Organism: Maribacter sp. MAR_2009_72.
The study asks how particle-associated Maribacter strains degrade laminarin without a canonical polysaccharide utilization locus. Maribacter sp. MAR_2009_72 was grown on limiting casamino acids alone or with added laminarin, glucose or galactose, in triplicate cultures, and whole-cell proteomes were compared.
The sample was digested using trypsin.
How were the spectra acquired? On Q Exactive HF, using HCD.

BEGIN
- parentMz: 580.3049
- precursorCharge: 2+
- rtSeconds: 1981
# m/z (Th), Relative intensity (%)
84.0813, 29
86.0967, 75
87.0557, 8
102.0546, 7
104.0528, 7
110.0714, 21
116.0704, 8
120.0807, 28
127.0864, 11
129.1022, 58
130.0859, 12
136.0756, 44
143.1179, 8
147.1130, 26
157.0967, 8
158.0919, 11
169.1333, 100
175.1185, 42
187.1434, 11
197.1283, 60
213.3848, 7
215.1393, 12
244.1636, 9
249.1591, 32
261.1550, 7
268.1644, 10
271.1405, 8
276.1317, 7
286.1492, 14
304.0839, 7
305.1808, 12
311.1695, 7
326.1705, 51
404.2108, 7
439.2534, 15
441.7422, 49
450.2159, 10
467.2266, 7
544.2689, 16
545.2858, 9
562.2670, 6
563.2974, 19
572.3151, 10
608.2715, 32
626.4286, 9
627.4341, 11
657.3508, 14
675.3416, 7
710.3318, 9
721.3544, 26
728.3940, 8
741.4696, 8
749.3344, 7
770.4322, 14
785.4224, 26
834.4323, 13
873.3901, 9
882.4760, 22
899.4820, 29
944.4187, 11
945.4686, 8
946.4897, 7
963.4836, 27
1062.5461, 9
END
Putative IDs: {"PVEIIGM[Oxidation]GAEK": "99%"}
Theoretical neutral mass: 1158.5955 Da | Mass error: -0.2 ppm | Explained intensity: 51% | Cleavages seen: 8 of 10 | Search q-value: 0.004 | Protein match: Elongation factor Tu (tuf, A0A1H4J9K4) | Measured neutral mass: 1158.595 Da | Specificity: one end was not made by the enzyme | Residues whose order the peaks leave open: G8-E10
Fragment assignments:
* 84.08 = imm K-NH3
* 86.10 = imm L/I
* 102.05 = imm E
* 104.05 = imm M
* 129.10 = y1-H2O
* 130.09 = y1-NH3
* 147.11 = y1
* 169.13 = a2
* 197.13 = b2
* 276.13 = y5++
* 326.17 = b3
* 404.21 = y4
* 439.25 = b4
* 544.27 = y6-CH4SO
* 608.27 = y6
* 721.35 = y7
* 834.43 = y8
* 899.48 = y9-CH4SO
* 945.47 = y9-H2O
* 963.48 = y9
* 1062.55 = y10